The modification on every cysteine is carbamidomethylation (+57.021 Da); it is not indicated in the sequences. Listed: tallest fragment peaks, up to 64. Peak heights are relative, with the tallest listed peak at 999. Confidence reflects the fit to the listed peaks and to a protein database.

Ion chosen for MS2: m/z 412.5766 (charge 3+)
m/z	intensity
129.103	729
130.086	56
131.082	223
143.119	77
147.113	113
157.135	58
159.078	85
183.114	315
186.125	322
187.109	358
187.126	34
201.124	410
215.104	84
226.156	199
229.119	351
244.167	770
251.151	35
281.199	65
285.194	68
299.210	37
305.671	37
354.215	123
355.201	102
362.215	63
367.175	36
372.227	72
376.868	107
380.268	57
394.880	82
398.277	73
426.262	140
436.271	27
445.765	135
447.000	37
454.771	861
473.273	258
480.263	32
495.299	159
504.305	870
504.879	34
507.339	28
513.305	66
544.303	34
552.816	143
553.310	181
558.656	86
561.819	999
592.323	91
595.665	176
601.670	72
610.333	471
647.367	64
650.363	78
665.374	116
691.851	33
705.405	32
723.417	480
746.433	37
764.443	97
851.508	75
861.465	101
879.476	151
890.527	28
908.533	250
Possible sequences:
1) LDVGKLHTQPK (confident, 99%)
Mods: none | Calculated monoisotopic mass: 1234.7034 Da | Mass error: +3.7 ppm | Protein match: Villin-like protein (VILL, O15195) | Neutral mass: 1234.708 Da | Residues whose order the peaks leave open: none
Assignments: 147.113 [y1], 244.167 [y2], 372.227 [y3], 473.273 [y4], 610.333 [y5], 305.671 [y5(2+)], 723.417 [y6], 362.215 [y6(2+)], 851.508 [y7], 426.262 [y7(2+)], 908.533 [y8], 454.771 [y8(2+)], 504.305 [y9(2+)], 561.819 [y10(2+)], 229.119 [b2], 513.305 [b5], 129.103 [y1-18], 130.086 [y1-17], 226.156 [y2-18], 354.215 [y3-18], 355.201 [y3-17], 592.323 [y5-18], 705.405 [y6-18], 890.527 [y8-18], 445.765 [y8-18(2+)], 552.816 [y10-18(2+)], 553.310 [y10-17(2+)], 495.299 [b5-18], 201.124 [a2], 186.125 [internal GK], 187.109 [internal DV-28], 215.104 [internal DV], 251.151 [internal LH], 285.194 [internal VGK], 299.210 [internal GKL], 367.175 [internal HTQ], 398.277 [internal VGKL], 436.271 [internal GKLH], 187.126 [internal GK 13C]

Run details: The material is from Homo sapiens. The sample was digested using trypsin. These are HCD spectra.